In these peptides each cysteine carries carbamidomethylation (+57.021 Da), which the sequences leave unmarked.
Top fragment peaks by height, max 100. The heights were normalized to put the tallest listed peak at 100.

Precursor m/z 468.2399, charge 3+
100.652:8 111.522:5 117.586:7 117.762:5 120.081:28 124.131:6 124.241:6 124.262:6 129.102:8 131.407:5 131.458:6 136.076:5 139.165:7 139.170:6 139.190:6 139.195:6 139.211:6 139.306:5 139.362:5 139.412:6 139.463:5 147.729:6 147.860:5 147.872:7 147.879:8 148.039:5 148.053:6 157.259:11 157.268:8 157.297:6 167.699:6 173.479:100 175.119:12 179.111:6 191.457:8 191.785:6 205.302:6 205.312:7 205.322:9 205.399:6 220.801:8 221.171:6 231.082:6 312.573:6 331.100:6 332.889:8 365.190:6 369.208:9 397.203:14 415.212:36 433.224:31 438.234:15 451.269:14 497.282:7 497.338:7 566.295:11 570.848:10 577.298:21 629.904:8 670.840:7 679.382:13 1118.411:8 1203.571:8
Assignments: imm(F) = 120.081, imm(Y) = 136.076, y1 = 175.119, y3 = 451.269, y4 = 566.295, b5 = 577.298, y5 = 679.382
ID: KFETAM[Oxidation]LDYLR (99%)
Modified residues: oxidation on M6
Elemental formula: C63H99N15O19S
Precursor error: +1.2 ppm
Measured neutral mass: 1401.698 Da
Residues whose order the peaks leave open: K1-A5, Y9-L10

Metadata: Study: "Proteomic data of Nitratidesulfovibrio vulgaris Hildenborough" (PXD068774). Source organism: Nitratidesulfovibrio vulgaris str. Hildenborough. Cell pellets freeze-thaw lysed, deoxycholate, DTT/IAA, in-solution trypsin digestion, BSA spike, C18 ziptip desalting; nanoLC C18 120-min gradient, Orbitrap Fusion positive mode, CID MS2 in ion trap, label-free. Sample details: strain: Hildenborough DSM 644; material: whole cell pellet; treatment: no sulfamethoxazole; dose: 0 µM; medium: hydrogen, acetate, sulfate; time: day 31, late stationary phase; extract: tryptic digest of crude extract. The protease used was trypsin. Spectra from Orbitrap Fusion, fragmentation method HCD.